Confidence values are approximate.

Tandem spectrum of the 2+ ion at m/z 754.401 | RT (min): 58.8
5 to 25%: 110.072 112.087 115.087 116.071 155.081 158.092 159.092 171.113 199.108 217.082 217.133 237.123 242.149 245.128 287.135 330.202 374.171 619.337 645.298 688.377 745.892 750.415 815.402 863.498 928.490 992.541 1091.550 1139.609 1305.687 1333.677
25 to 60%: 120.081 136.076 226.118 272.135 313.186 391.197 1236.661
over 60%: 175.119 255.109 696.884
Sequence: DRPFEIGLYLER 0.99
PTMs: none; Explained intensity: 75%; Bond coverage: 10 of 11; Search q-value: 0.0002; Observed mass: 1506.787 Da
Matched peaks: [(112.087, "Imm-R-NH3"), (120.081, "Imm-F"), (136.076, "Imm-Y"), (158.092, "y1-NH3"), (171.113, "int(IG)"), (175.119, "y1"), (217.133, "int(PF-CO)"), (245.128, "int(PF)"), (255.109, "b2-NH3"), (272.135, "b2"), (287.135, "y2-NH3"), (374.171, "int(PFE)"), (645.298, "b5"), (688.377, "y11-NH3++"), (696.884, "y11++"), (745.892, "precursor-NH3++"), (750.415, "y6"), (815.402, "b7"), (863.498, "y7"), (928.490, "b8"), (992.541, "y8"), (1091.550, "b9"), (1139.609, "y9"), (1236.661, "y10"), (1305.687, "a11"), (1333.677, "b11")]

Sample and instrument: The sample was taken from Synechococcus elongatus PCC 7942 = FACHB-805. Sample details: strain: PCC 7942; material: isolated thylakoid membranes; genotype: wild type; medium: BG11; treatment: growth light (40 µmol photons m-2 s-1); time: 14 days. Peptides were produced with trypsin as the protease. MS instrument: Q Exactive.